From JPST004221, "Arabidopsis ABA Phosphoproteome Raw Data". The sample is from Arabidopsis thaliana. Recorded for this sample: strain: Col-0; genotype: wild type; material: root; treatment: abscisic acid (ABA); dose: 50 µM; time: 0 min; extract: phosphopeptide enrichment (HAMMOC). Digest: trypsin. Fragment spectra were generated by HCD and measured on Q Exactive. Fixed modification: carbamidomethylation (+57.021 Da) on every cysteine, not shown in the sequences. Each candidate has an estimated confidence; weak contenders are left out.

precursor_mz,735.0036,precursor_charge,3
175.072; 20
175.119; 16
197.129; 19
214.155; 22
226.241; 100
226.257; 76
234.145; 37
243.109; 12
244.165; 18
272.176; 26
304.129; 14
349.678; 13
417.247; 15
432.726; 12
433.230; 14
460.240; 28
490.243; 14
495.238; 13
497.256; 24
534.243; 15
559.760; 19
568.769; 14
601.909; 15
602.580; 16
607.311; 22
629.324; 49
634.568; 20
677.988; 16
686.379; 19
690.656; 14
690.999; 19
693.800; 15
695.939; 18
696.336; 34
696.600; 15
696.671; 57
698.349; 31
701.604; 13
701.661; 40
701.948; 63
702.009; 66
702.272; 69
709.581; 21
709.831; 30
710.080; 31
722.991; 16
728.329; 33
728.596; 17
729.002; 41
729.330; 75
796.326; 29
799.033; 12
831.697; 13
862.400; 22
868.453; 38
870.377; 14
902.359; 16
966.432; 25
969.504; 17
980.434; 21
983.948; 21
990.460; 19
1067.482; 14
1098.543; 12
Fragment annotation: 175.119 = y1+, 417.247 = y3+, 629.324 = y5+, 796.326 = y6+, 966.432 = y8+, 1067.482 = y9+, 534.243 = y9++, 568.769 = b9++, 698.349 = y6-H3PO4+, 349.678 = y6-H3PO4++, 868.453 = y8-H3PO4+, 969.504 = y9-H3PO4+, 1098.543 = y10-H3PO4+, 862.400 = b7-NH3+, 990.460 = b8-NH3+, 495.238 = b8-H2O++, 559.760 = b9-H2O++, 214.155 = a2+, 729.002 = p-H2O+++, 729.330 = p-NH3+++
Plausible peptides: {"QIEEHELQETGIS(+79.97)PDIER": "90%"}
Chemical formula: C89H144N25O38P; Mass error: +2.2 ppm; Precursor neutral mass: 2201.989 Da; Residues the ladder does not order: Q1-E9, G11-I12, P14-D15, I16-E17